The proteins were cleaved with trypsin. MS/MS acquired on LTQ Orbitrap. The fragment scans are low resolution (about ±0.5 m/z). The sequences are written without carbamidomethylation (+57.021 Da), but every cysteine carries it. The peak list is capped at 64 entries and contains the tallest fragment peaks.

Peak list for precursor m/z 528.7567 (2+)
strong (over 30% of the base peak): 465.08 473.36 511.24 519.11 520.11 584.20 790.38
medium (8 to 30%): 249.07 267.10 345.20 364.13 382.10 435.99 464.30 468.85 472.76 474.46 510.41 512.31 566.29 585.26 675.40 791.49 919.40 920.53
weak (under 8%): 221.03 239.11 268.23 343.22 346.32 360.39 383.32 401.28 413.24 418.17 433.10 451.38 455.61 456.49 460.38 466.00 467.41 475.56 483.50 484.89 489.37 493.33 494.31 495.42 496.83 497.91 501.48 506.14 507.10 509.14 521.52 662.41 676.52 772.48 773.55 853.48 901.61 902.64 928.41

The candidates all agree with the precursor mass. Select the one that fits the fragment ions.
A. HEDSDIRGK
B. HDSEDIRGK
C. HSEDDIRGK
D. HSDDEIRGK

A = HEDSDIRGK. Matched fragment ions of the b and y series: 12 for A, 8 for B, 8 for C and 7 for D.

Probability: 99%
Peak labels: a2 at 239.11; b2-H2O at 249.07; b2 at 267.10; y3-NH3 at 343.22; b3-H2O at 364.13; b3 at 382.10; y4 at 473.36; y4 iso1 at 474.46; prec-H2O 2+ at 520.11; b5 at 584.20; b5 iso1 at 585.26; y6 at 675.40; y6 iso1 at 676.52; y7 at 790.38; y7 iso1 at 791.49; b7 at 853.48; y8 at 919.40; y8 iso1 at 920.53